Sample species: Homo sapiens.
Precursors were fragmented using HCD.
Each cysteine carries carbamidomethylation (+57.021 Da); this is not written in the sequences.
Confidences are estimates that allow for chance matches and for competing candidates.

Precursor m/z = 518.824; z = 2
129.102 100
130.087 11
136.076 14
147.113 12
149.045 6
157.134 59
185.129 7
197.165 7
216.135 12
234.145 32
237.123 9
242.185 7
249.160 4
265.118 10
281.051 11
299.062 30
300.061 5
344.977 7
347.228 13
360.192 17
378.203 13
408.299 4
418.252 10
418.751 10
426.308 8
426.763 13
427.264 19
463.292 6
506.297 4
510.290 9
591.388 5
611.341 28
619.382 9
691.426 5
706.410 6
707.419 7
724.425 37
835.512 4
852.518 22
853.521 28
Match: AIKLTYISK
How sure: firm, 99%
Mods: none | Elemental formula: C49H85N11O13 | Calculated mass: 1035.6328 Da | Share of listed intensity explained: 75% | Species: Homo sapiens | Residues the ladder does not order: A1-I2
Explained peaks: 129.102 [y1-H2O], 130.087 [y1-NH3], 136.076 [immonium Y], 147.113 [y1], 157.134 [a2], 185.129 [b2], 216.135 [y2-H2O], 234.145 [y2], 237.123 [internal-TY-CO], 242.185 [internal-IK], 265.118 [internal-TY], 347.228 [y3], 360.192 [internal-LTY-H2O], 378.203 [internal-LTY], 408.299 [b4-H2O], 418.252 [y7-NH3++], 418.751 [y7-NH3++ isotope], 426.308 [b4], 426.763 [y7++], 506.297 [internal-KLTY], 510.290 [y4], 611.341 [y5], 706.410 [y6-H2O], 724.425 [y6], 852.518 [y7]